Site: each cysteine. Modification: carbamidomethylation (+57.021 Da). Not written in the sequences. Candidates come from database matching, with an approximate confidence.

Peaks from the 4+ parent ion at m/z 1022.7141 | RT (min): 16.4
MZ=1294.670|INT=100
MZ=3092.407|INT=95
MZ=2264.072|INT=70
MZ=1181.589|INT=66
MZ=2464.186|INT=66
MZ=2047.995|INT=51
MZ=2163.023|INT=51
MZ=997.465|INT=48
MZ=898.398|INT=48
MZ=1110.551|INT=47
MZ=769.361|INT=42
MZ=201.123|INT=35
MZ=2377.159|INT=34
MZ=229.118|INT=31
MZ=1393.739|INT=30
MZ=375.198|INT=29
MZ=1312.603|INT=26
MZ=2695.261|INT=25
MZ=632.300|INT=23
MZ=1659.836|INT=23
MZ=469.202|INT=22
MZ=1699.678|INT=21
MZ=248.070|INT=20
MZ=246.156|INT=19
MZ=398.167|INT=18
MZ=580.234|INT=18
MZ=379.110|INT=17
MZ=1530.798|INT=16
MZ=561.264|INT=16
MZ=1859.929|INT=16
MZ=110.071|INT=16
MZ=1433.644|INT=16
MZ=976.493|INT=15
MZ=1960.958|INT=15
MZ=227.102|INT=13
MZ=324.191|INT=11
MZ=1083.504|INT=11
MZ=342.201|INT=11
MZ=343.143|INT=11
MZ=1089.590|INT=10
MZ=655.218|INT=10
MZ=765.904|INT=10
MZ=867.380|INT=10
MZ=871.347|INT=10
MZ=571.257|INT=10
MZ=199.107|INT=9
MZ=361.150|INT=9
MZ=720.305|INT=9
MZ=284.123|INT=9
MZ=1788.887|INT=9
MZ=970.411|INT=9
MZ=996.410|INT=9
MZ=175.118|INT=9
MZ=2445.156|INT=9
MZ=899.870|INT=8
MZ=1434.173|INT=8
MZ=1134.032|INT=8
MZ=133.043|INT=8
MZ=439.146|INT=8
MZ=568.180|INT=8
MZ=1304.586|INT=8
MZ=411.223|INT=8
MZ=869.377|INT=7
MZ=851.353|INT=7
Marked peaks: 175.118 [y(1)+ +R] | 246.156 [y(2)+ +A] | 375.198 [y(3)+ +E] | 561.264 [y(5)+ +AD] | 632.300 [y(6)+ +A] | 769.361 [y(7)+ +H] | 898.398 [y(8)+ +E] | 997.465 [y(9)+ +V] | 1110.551 [y(10)+ +L] | 1181.589 [y(11)+ +A] | 1294.670 [y(12)+ +L] | 1393.739 [y(13)+ +V] | 1530.798 [y(14)+ +H] | 765.904 [y(14)++] | 1659.836 [y(15)+ +E] | 1788.887 [y(16)+ +E] | 1859.929 [y(17)+ +A] | 1960.958 [y(18)+ +T] | 2047.995 [y(19)+ +S] | 2163.023 [y(20)+ +D] | 2264.072 [y(21)+ +T] | 2377.159 [y(22)+ +L] | 2464.186 [y(23)+ +S] | 1312.603 [y(24)++ +C] | 2695.261 [y(25)+ +A] | 3092.407 [y(29)+] | 229.118 [b(2)+ +EV] | 342.201 [b(3)+ +I] | 720.305 [b(6)+ +SCM] | 867.380 [b(7)+ +F] | 996.410 [b(8)+ +E] | 324.191 [b(3)-H2O+] | 411.223 [b(4)-H2O+] | 571.257 [b(5)-H2O+] | 201.123 [a(2)+] | 199.107 [internal EP-CO] | 227.102 [internal EP] | 248.070 [internal SC] | 284.123 [internal PEG] | 343.143 [internal ISC-H2O] | 361.150 [internal ISC] | 379.110 [internal SCM] | 398.167 [internal PEGN] | 439.146 [internal CMF] | 469.202 [internal PEGNA] | 110.071 [imm. H] | 133.043 [imm. C(cam)]
Matches:
* EVISCMFEPEGNACSLTDSTAEEHVLALVEHAADEAR - 0.99
Chemical formula: C170H267N47O64S3 | Share of listed intensity explained: 87% | Cleavages seen: 29 of 36 | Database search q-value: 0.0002 | Measured neutral mass: 4086.827 Da | Order not fixed by the main ion series: E1-V2, S4-M6, P9-N12, A33-D34

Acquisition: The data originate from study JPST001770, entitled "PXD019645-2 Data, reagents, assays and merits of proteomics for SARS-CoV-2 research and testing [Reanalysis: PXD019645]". The protein sample was treated with trypsin for digestion. The spectra were recorded on Orbitrap Fusion Lumos.